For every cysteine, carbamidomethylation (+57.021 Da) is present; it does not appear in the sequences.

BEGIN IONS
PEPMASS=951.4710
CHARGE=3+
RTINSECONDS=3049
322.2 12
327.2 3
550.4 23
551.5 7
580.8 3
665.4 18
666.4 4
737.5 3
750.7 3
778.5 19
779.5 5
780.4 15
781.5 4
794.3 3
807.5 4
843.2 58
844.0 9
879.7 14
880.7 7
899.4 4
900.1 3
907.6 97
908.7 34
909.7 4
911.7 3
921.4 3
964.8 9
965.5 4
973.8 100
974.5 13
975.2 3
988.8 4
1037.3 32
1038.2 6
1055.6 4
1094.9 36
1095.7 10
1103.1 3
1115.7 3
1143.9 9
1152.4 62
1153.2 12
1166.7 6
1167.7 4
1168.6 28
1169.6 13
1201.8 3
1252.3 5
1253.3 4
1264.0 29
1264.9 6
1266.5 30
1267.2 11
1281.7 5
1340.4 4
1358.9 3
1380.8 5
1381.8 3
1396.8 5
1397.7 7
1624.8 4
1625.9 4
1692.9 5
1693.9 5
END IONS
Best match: VARPQILEPRPQSPDLCDDDVEFR
Chance of being right: 99%
Formula: C122H194N36O41S | Monoisotopic mass: 2851.3923 Da | Intensity explained: 78% | Bond coverage: 11 of 23 | Species: Rattus norvegicus | Precursor neutral mass: 2851.391 Da | Order not shown by the fragments: V1-R3, P4-L7, P9-R10, P11-S13, P14-D15, L16-D18, F23-R24
Ions assigned: 322.2 = y2; 327.2 = b3; 550.4 = y4; 551.5 = y4 isotope; 580.8 = b10^2; 665.4 = y5; 666.4 = y5 isotope; 778.5 = b7; 779.5 = b7 isotope; 780.4 = y6; 781.5 = y6 isotope; 843.2 = b15^2; 879.7 = a8; 907.6 = b8; 908.7 = b8 isotope; 964.8 = y16-H2O^2 or y16-NH3^2; 973.8 = y16^2; 1037.3 = b18^2; 1094.9 = y18^2 or b19^2; 1143.9 = b20-NH3^2 or b10-NH3; 1152.4 = b20^2; 1168.6 = y9; 1169.6 = y9 isotope; 1201.8 = b21^2; 1264.0 = y21^2; 1266.5 = b22^2; 1380.8 = y11; 1381.8 = y11 isotope

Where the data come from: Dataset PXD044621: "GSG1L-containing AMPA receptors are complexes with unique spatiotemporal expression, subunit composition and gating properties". The biological source of the sample is Rattus norvegicus. Recorded for this sample: material: brain membranes; extract: affinity purified protein complexes, in-gel tryptic digest. enzyme=trypsin. Spectra were acquired on LTQ Orbitrap Elite. Fragments were measured at unit resolution, so match them within 0.5 m/z.